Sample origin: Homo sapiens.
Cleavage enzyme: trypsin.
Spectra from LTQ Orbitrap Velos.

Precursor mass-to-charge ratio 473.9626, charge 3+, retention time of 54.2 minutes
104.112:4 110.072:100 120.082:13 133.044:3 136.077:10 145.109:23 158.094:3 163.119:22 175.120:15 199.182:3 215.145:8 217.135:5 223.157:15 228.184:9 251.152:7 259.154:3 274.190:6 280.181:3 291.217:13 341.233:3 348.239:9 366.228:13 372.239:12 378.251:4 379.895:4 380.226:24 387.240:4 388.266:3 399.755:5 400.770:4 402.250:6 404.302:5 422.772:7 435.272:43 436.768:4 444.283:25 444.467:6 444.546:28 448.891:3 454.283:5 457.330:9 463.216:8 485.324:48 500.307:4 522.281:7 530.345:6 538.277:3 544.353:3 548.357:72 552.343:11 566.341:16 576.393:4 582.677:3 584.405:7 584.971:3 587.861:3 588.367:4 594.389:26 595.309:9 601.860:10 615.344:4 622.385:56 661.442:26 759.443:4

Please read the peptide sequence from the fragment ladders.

From precursor m/z 473.9626 and charge 3+, the neutral mass comes to 1418.866 Da.

From a start of water plus a proton (19.018), the y ions read from the C-terminal end:
y1 291.217: +272.199 = K(+144.10)
y2 348.239: +57.022 = G
y3 435.272: +87.033 = S
y4 548.357: +113.085 = L/I
y5 661.442: +113.085 = L/I
What is left from the last y ion to MH+: 758.43 = an open gap

Reading the b ions from the N-terminus, with a proton (1.007) as the start:
b1 259.154: +258.147 = N with the terminal +144.10
b2 372.239: +113.085 = L/I
b3 485.324: +113.085 = L/I
b4 622.385: +137.061 = H
b5 759.443: +137.058 = H

The sequence assigned to this spectrum is [iTRAQ4plex]-NLLHHILSGK[iTRAQ4plex], and its computed mass is 1418.860 Da. The ladders do not distinguish L from I.

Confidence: 99%
Assigned peaks: 291.217 y1+, 348.239 y2+, 435.272 y3+, 548.357 y4+, 661.442 y5+, 399.755 y6++, 259.154 b1+, 372.239 b2+, 485.324 b3+, 622.385 b4+, 759.443 b5+, 380.226 b5++, 436.768 b6++, 274.190 y1-NH3+, 530.345 y4-H2O+, 457.330 a3+, 594.389 a4+, 223.157 int(LH-CO), 251.152 int(LH), 110.072 immonium H, 145.109 intact tag